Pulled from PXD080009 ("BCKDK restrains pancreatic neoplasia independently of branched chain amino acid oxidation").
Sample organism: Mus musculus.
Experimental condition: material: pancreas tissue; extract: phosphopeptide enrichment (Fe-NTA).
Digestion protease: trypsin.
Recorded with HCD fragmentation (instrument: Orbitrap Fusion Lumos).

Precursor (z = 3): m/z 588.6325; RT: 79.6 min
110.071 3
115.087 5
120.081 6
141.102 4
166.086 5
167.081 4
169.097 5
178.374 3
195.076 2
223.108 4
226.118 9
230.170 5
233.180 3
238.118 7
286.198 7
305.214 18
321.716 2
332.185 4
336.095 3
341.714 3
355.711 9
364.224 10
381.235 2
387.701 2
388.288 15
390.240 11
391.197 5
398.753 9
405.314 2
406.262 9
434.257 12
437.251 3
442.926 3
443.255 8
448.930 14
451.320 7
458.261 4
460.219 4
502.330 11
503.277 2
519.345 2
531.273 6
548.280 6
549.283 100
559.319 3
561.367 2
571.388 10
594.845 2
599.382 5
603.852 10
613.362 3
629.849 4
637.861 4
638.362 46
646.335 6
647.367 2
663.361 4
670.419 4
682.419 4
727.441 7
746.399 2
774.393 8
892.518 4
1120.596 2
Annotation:
ion	m/z
imm(F)	120.081
internal PA-CO	141.102
y1	166.086
internal PA	169.097
y2	223.108
internal PQ	226.118
cleaved tag	305.214
internal S[+79.9663]PA	336.095
y4	391.197
a1	406.262
b1	434.257
y5-H3PO4	460.219
b2-H2O	531.273
b2	549.283
y8-H3PO4^2+	559.319
internal QK[+304.2071]	561.367
b5-H2O^2+	594.845
b5^2+	603.852
b6-H3PO4^2+	638.362
b3	646.335
a4	746.399
b4	774.393
y6-H3PO4	892.518
Sequence: [+304.2071]-EDPQK[+304.2071]S[+79.9663]PAGF - very strong
Molecular formula: C63[13C]14H121N14[15N]4O26P
Calculated mass: 1762.8788 Da
Precursor mass error: -1.8 ppm
Matched intensity: 56%
Backbone bonds with an ion: 8 of 9
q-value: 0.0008
Precursor neutral mass: 1762.876 Da